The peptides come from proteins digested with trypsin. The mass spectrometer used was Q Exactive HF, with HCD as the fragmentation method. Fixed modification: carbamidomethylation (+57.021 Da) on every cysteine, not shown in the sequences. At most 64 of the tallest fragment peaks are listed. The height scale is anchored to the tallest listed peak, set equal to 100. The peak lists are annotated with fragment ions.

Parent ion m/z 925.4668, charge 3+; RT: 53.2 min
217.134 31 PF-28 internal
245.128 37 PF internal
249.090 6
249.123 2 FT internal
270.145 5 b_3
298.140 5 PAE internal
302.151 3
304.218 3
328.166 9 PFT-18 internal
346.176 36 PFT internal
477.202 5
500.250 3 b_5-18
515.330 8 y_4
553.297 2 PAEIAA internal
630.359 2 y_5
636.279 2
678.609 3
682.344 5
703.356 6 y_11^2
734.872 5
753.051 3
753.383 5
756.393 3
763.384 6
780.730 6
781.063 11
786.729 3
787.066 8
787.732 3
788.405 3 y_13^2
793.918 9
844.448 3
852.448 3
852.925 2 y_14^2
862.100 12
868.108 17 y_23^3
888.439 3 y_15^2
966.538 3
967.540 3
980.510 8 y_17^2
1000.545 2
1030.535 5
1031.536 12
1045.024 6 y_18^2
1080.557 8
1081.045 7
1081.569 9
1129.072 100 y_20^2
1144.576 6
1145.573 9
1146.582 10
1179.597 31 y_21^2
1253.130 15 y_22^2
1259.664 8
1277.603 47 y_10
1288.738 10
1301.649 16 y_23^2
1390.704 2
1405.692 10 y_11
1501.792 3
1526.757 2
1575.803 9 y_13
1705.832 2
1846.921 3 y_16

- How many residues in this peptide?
  Length: 25 residues.

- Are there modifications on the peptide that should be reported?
  No reportable modification.

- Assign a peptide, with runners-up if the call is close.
  TAPFTPAEIAAEGIKPEEYEDIVQR (confidence 99%)
Likely co-fragmented peptide: M[+15.9949]TVELINPIAIEQGM[+15.9949]R [z=2] - b_2 249.09, b_4 477.20, y_5 636.28, y_9 1030.54, y_10 1144.58